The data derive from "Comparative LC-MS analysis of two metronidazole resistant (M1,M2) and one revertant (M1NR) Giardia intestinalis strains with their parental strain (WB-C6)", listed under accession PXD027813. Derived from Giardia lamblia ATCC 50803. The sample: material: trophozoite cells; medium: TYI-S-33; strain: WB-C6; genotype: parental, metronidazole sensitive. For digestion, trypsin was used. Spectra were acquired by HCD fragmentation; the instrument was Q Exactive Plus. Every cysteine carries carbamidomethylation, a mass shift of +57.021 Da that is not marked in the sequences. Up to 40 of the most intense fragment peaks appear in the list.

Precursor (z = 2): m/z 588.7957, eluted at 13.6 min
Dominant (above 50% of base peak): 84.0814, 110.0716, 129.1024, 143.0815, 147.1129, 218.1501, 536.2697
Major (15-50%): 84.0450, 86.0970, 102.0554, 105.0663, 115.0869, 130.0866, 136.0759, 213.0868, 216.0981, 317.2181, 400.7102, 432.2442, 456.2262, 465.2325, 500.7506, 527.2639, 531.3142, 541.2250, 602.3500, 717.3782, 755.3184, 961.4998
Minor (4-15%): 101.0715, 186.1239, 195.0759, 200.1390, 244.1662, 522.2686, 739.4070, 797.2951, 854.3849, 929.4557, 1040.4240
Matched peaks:
147.11 y(1)
244.17 y(2)
961.50 y(9)
216.10 b(2)
129.10 y(1)-H2O
130.09 y(1)-NH3
536.27 y(10)-H2O^2
84.05 imm. Q-NH3
84.08 imm. K-NH3
86.10 imm. L/I
101.07 imm. Q
Rank 1: SQNTLQSSSPK 90%
PTMs: none; Calculated monoisotopic mass: 1175.5782 Da; Mass error: -1.2 ppm; Share of listed intensity explained: 40%; Bonds covered: 3 of 10; From protein: Uncharacterized protein (GL50803_0016768, A8BEI4)